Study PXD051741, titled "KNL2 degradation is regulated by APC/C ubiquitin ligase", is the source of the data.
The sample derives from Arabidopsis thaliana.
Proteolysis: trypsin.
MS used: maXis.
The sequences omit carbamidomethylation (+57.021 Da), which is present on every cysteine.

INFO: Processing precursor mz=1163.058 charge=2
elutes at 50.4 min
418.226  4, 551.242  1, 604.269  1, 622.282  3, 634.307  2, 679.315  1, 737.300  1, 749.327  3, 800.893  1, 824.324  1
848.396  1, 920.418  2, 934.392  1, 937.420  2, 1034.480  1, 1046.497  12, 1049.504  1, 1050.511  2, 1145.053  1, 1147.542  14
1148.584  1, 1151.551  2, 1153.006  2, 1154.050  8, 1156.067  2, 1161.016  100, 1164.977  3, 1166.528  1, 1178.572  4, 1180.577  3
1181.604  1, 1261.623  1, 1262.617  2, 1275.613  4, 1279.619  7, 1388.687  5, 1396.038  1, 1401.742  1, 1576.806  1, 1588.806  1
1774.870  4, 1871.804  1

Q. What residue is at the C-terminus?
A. Lysine (K)

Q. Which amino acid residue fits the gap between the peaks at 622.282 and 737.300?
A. Gap: 115.018 | Match: aspartate (D) | Residue mass: 115.027

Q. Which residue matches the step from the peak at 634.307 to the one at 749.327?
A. The gap is 115.020, which matches aspartate (D), residue mass 115.027.

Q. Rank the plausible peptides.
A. TYNTAADSLLQTPTVDSEN(+0.98)GVK
Estimated confidence: 95%

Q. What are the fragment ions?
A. 418.226: y4; 634.307: y6; 749.327: y7; 848.396: y8; 1046.497: y10; 1147.542: y11; 1275.613: y12; 1388.687: y13; 1588.806: y15; 1774.870: y17; 551.242: b5; 622.282: b6; 737.300: b7; 937.420: b9; 1050.511: b10; 1178.572: b11; 1279.619: b12; 1576.806: b15; 604.269: b6-H2O; 920.418: b9-NH3; 1261.623: b12-H2O; 1154.050: precursor-H2O(2+); 1262.617: b12-H2O M+1

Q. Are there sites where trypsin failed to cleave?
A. Count: 0.

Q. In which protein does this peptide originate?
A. Probable nucleolar protein 5-1 (NOP5-1, O04658), residues 434 to 455; it is shared, with other genes numbering 2.

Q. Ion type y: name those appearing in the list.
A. y4, y6, y7, y8, y10, y11, y12, y13, y15 and y17.